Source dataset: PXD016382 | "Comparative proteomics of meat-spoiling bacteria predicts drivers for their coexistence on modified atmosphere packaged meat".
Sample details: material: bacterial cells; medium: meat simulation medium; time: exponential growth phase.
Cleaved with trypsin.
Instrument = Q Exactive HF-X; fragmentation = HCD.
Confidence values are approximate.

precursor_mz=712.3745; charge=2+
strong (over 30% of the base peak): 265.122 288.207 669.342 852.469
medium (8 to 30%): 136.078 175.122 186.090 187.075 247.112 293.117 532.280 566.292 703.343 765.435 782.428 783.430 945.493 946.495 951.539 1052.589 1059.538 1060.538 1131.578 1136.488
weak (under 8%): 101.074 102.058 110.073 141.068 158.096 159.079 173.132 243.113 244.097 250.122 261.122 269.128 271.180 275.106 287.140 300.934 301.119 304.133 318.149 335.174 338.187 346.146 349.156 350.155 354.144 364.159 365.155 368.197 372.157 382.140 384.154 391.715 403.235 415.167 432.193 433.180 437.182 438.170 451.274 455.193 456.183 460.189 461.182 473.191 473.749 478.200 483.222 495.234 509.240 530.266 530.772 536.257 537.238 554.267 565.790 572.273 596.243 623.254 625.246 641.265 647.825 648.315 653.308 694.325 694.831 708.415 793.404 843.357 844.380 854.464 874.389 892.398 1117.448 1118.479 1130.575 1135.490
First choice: ADGQTVSGGSILYR [99%]
Molecular formula: C60H98N18O22
Precursor mass error: +16.9 ppm
Explained intensity: 27%
Bond coverage: 10 of 13
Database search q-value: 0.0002
Protein's organism: Carnobacterium divergens
Annotated peaks: y8 = 852.469, y10 = 1052.589, y7 = 765.435, y9 = 951.539, y1 = 175.122, imm. Y = 136.078, b2 = 187.075, y6 = 708.415, b5-H2O = 455.193, b4 = 372.157, internal DGQ = 301.119, y2 = 338.187, b6-H2O = 554.267, b4-H2O = 354.144, y3 = 451.274, internal GQT-H2O = 269.128, internal GQT = 287.140, b3 = 244.097, b6 = 572.273, y1-NH3 = 158.096, b5-NH3 = 456.183, a2 = 159.079, imm. Q = 101.074, b10-NH3 = 843.357
Probably mixed in: EYANYLHEDLR/2 at m/z 711.85, with y2 = 288.207, b2 = 293.117, y3 = 403.235, b4 = 478.200, y4 = 532.280, b5 = 641.265, y5 = 669.342, y6 = 782.428, y7 = 945.493, y8 = 1059.538, y9 = 1130.575, b9 = 1135.490